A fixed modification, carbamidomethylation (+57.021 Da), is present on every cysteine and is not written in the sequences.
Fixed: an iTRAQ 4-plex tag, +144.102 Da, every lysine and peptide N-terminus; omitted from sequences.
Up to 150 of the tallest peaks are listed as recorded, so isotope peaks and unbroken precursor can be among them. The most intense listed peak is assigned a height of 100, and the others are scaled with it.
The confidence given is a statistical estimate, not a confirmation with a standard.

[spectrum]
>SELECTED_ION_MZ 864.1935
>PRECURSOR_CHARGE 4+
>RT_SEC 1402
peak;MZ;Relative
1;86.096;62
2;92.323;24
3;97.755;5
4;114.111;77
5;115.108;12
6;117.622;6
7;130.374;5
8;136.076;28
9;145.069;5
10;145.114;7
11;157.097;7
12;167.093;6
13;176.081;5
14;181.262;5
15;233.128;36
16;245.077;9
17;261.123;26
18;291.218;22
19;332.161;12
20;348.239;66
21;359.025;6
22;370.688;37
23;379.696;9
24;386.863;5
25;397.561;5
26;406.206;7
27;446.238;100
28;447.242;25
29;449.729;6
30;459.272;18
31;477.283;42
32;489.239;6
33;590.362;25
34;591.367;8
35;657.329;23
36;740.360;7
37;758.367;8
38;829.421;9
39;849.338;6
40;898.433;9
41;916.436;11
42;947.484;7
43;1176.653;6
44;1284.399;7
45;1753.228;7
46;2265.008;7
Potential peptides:
- RPVVVEPISDEDWYLFCGDTVEILEGK - 60%
Precursor neutral mass: 3452.745 Da
Peak assignments:
114.111	tag reporter
348.239	y2
86.096	Imm-L/I
477.283	y3
136.076	Imm-Y
590.362	y4
291.218	y1
459.272	y3-18
115.108	tag reporter
591.367	y4 M+1

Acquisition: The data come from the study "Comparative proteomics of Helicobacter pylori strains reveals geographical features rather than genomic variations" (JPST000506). Sample conditions: organism: Helicobacter pylori. Peptides were generated by digestion with trypsin.